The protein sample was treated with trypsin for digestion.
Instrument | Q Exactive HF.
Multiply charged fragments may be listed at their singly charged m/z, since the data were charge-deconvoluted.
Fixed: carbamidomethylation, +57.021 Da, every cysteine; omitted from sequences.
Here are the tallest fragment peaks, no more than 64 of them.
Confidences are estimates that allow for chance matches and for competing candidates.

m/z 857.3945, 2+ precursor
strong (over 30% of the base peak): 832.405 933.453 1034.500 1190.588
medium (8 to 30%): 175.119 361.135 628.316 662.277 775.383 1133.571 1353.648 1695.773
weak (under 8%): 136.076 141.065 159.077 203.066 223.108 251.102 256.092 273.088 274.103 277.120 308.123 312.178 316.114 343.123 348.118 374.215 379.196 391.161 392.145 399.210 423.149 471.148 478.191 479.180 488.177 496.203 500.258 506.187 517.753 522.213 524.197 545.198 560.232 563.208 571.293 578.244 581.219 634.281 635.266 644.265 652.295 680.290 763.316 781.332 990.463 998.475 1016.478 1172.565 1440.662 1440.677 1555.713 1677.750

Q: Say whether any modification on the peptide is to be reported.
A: None.

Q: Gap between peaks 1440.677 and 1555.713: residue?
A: gap=115.036; residue=aspartate (D); residue mass=115.027

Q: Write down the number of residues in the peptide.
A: 17 residues long.

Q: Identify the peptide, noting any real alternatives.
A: GTDSYGVTTGFGATSHR
ID confidence: 0.99

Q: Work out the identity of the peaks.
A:
m/z 175.12: y1
m/z 312.18: y2
m/z 399.21: y3
m/z 500.26: y4
m/z 571.29: y5
m/z 628.32: y6
m/z 775.38: y7
m/z 832.41: y8
m/z 933.45: y9
m/z 1034.50: y10
m/z 517.75: y10 2+
m/z 1133.57: y11
m/z 1190.59: y12
m/z 1353.65: y13
m/z 1440.68: y14
m/z 1555.71: y15
m/z 159.08: b2
m/z 274.10: b3
m/z 361.14: b4
m/z 524.20: b5
m/z 581.22: b6
m/z 680.29: b7
m/z 781.33: b8
m/z 141.07: b2-H2O
m/z 256.09: b3-H2O
m/z 343.12: b4-H2O
m/z 506.19: b5-H2O
m/z 563.21: b6-H2O
m/z 662.28: b7-H2O
m/z 496.20: a5
m/z 652.30: a7
m/z 203.07: internal DS
m/z 223.11: internal SY-CO
m/z 251.10: internal SY
m/z 308.12: internal SYG
m/z 423.15: internal DSYG
m/z 136.08: immonium Y

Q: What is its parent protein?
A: Phenylalanine ammonia-lyase 4 (PAL4, Q9SS45), residues 95 to 111 (other genes whose proteins hold it: 6).

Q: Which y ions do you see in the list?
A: y1, y2, y3, y4, y5, y6, y7, y8, y9, y10, y11, y12, y13, y14 and y15.